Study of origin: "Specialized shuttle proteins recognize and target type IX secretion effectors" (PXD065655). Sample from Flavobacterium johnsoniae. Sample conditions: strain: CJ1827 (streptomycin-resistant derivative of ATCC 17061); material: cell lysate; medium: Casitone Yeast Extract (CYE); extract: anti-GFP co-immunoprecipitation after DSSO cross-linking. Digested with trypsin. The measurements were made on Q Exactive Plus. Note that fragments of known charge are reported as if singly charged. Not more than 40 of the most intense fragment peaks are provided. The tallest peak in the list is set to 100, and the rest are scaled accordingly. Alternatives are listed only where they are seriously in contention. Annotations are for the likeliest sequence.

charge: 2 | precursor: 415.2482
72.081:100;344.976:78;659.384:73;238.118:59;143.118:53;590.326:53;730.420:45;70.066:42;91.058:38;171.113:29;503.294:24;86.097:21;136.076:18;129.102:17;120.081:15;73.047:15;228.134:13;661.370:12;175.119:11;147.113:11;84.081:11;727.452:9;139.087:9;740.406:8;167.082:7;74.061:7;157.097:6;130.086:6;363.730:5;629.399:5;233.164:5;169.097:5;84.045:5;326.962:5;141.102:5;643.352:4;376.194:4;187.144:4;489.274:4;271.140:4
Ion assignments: y1+ (175.119), y4+ (503.294), y6+ (659.384), y7+ (730.420), b2+ (171.113), b3+ (228.134), a2+ (143.118), int(GV-CO) (129.102), int(GV) (157.097), int(GVN) (271.140), immonium V (72.081), immonium T (74.061), immonium L/I (86.097)
Peptide call: VAGVNITR (confidence 99%)
Theoretical neutral mass: 828.4818 Da; Mass error: +0.1 ppm; Cleavages seen: 5 of 7; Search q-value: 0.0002; Protein: SusC-like TonB-dependent receptor (Fjoh_0403, A5FMY7); Measured neutral mass: 828.482 Da